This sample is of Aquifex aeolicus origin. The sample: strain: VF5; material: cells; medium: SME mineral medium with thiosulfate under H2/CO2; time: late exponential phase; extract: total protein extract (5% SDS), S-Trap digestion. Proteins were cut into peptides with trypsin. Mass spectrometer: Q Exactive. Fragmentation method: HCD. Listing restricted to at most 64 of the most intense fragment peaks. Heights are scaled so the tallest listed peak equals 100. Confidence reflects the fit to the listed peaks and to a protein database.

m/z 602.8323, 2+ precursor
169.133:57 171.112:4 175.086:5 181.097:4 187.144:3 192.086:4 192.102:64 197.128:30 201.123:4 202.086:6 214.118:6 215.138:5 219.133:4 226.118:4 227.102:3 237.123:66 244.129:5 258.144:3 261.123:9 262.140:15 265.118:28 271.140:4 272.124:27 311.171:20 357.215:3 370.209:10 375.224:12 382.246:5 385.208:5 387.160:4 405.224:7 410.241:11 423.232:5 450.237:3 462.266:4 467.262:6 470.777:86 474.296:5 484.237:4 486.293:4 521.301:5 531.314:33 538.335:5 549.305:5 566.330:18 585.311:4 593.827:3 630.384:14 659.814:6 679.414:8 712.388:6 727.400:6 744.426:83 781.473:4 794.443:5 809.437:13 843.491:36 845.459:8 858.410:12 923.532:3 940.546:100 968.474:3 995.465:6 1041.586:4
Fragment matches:
* 262.140 = y2
* 375.224 = y3
* 474.296 = y4
* 531.314 = y5
* 630.384 = y6
* 744.426 = y7
* 843.491 = y8
* 940.546 = y9
* 470.777 = y9^2
* 1041.586 = y10
* 521.301 = y10^2
* 265.118 = b2
* 244.129 = y2-18
* 357.215 = y3-18
* 727.400 = y7-17
* 462.266 = y9-17^2
* 237.123 = a2
* 593.827 = parent-18^2
* 169.133 = int(PV-28)
* 197.128 = int(PV)
* 214.118 = int(VN)
* 271.140 = int(NVG)
* 311.171 = int(PVN)
* 370.209 = int(VNVG)
* 385.208 = int(GVID)
* 410.241 = int(PVNV)
* 467.262 = int(PVNVG)
* 566.330 = int(PVNVGV)
ID: YTPVNVGVIDK
Assignment confidence: near certain, 99%
Also possible: none
Formula: C55H89N13O17; Monoisotopic mass: 1203.6499 Da; Precursor mass error: +0.1 ppm; Cleavages seen: 9 of 10; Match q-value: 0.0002; Precursor neutral mass: 1203.650 Da